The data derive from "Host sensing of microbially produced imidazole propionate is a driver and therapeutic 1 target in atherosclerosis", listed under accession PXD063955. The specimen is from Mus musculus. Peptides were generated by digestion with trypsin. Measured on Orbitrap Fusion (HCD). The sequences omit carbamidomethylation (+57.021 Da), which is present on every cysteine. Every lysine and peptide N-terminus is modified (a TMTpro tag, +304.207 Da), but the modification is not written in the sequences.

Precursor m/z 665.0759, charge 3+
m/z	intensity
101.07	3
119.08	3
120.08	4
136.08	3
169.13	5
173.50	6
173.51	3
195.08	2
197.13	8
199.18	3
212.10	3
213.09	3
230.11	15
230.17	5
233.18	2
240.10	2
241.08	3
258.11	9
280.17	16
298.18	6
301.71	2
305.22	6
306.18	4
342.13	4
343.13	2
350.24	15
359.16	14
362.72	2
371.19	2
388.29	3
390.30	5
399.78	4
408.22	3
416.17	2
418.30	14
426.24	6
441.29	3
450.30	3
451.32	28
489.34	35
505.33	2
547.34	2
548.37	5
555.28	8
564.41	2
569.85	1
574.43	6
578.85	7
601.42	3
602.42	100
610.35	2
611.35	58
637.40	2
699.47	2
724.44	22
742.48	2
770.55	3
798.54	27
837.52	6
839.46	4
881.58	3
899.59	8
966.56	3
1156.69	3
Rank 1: IAIPVTQELICK (prob. 90%)
Modified residues: only the fixed ones
Formula: C78[13C]14H159N17[15N]4O24S
Theoretical neutral mass: 1992.1939 Da
Precursor error: +6.0 ppm
Intensity explained: 80%
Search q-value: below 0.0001
Source protein: Inositol 1,4,5-trisphosphate-gated calcium channel ITPR3 (Itpr3, P70227)
Species: Mus musculus
Order taken from the database: none
Peak identities:
101.07	3	immonium Q
119.08	3	n/a
120.08	4	n/a
136.08	3	n/a
169.13	5	int(PV-CO)
173.50	6	n/a
173.51	3	n/a
195.08	2	n/a
197.13	8	int(PV)
199.18	3	n/a
212.10	3	int(TQ-H2O)
213.09	3	n/a
230.11	15	int(TQ)
230.17	5	n/a
233.18	2	n/a
240.10	2	int(QE-H2O)
241.08	3	n/a
258.11	9	int(QE)
280.17	16	int(PVT-H2O)
298.18	6	int(PVT)
301.71	2	n/a
305.22	6	intact tag
306.18	4	y2++
342.13	4	n/a
343.13	2	n/a
350.24	15	n/a
359.16	14	int(TQE)
362.72	2	y3++
371.19	2	int(QEL)
388.29	3	n/a
390.30	5	a1
399.78	4	n/a
408.22	3	n/a
416.17	2	n/a
418.30	14	b1
426.24	6	int(PVTQ)
441.29	3	n/a
450.30	3	n/a
451.32	28	y1
489.34	35	b2
505.33	2	n/a
547.34	2	n/a
548.37	5	n/a
555.28	8	int(PVTQE)
564.41	2	n/a
569.85	1	n/a
574.43	6	a3
578.85	7	n/a
601.42	3	n/a
602.42	100	b3
610.35	2	n/a
611.35	58	y2
637.40	2	n/a
699.47	2	b4
724.44	22	y3
742.48	2	n/a
770.55	3	a5
798.54	27	b5
837.52	6	y4
839.46	4	n/a
881.58	3	b6-H2O
899.59	8	b6
966.56	3	y5
1156.69	3	b8